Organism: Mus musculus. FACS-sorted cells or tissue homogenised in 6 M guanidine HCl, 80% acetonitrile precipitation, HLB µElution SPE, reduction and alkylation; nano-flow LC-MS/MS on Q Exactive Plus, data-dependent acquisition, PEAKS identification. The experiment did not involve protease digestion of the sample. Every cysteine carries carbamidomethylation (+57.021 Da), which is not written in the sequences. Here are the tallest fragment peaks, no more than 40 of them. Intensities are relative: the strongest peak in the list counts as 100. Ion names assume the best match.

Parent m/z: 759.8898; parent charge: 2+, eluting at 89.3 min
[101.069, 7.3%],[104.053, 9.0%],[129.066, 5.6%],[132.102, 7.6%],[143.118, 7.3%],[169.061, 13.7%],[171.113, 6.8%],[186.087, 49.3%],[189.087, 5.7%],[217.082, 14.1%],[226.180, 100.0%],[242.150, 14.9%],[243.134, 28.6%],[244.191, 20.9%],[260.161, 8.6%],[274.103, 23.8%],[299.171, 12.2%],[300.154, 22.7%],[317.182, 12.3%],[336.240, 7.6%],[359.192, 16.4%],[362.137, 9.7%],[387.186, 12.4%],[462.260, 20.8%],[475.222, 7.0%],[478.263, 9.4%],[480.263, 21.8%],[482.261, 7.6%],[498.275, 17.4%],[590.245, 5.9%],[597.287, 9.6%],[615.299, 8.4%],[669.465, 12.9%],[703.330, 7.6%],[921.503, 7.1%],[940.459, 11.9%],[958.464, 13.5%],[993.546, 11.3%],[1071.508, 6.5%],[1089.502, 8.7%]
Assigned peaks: 243.13 = y2-NH3+, 274.10 = b3+, 300.15 = y3-NH3+, 359.19 = a4+, 242.15 = y2-H2O+, 217.08 = b2+, 958.46 = b9+, 387.19 = b4+, 317.18 = y3+, 299.17 = y3-H2O+, 940.46 = b9-H2O+, 362.14 = internal-TEM, 597.29 = b6-H2O+, 104.05 = immonium M, 1089.50 = b10+, 260.16 = y2+, 615.30 = b6+, 482.26 = b5-H2O+, 132.10 = y1+, 101.07 = immonium Q, 475.22 = internal-LTEM, 1071.51 = b10-H2O+, 189.09 = a2+
Leading candidate: SEGILDLTEMIGQL
Estimated confidence: 0.99
Mass error: +0.2 ppm
Explained intensity: 46%
Bond coverage: 9 of 13
Neutral mass: 1517.765 Da